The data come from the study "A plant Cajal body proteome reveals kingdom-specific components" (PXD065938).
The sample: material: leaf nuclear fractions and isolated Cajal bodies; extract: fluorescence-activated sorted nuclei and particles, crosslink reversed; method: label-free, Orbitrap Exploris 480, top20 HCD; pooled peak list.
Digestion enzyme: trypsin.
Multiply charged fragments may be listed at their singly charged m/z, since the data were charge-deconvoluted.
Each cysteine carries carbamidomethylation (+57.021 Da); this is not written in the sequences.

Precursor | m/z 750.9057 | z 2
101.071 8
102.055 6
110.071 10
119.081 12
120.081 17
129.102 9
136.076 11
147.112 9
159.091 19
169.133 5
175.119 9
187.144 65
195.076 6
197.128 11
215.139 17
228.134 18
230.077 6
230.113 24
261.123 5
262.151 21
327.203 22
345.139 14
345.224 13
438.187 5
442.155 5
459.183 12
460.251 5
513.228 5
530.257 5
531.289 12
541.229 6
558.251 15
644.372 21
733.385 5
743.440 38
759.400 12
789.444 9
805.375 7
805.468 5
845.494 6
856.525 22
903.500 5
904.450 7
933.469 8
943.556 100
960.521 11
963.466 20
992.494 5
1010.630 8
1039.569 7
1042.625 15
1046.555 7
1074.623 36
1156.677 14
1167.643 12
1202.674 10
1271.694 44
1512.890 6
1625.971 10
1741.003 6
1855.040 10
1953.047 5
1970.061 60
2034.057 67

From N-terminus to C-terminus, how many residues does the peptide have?
Number of residues: 14.

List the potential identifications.
TQDNVSIVIADLGR
Assignment confidence: very strong

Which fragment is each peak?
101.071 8 Imm-Q
102.055 6 unassigned
110.071 10 unassigned
119.081 12 unassigned
120.081 17 unassigned
129.102 9 unassigned
136.076 11 unassigned
147.112 9 unassigned
159.091 19 unassigned
169.133 5 unassigned
175.119 9 y1
187.144 65 unassigned
195.076 6 unassigned
197.128 11 unassigned
215.139 17 unassigned
228.134 18 unassigned
230.077 6 unassigned
230.113 24 b2
261.123 5 unassigned
262.151 21 unassigned
327.203 22 unassigned
345.139 14 b3
345.224 13 y3
438.187 5 unassigned
442.155 5 b4-17
459.183 12 b4
460.251 5 y4
513.228 5 unassigned
530.257 5 a5
531.289 12 y5
541.229 6 b5-17
558.251 15 b5
644.372 21 y6
733.385 5 unassigned
743.440 38 y7
759.400 12 unassigned
789.444 9 unassigned
805.375 7 unassigned
805.468 5 unassigned
845.494 6 unassigned
856.525 22 y8
903.500 5 unassigned
904.450 7 unassigned
933.469 8 unassigned
943.556 100 y9
960.521 11 unassigned
963.466 20 unassigned
992.494 5 unassigned
1010.630 8 unassigned
1039.569 7 unassigned
1042.625 15 y10
1046.555 7 unassigned
1074.623 36 unassigned
1156.677 14 y11
1167.643 12 unassigned
1202.674 10 unassigned
1271.694 44 y12
1512.890 6 unassigned
1625.971 10 unassigned
1741.003 6 unassigned
1855.040 10 unassigned
1953.047 5 unassigned
1970.061 60 unassigned
2034.057 67 unassigned

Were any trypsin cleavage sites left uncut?
Count: 0.

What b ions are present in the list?
b2, b3, b4 and b5.

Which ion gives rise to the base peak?
mz=943.556; ion=y9; description=the last 9 residues (SIVIADLGR), charge 1+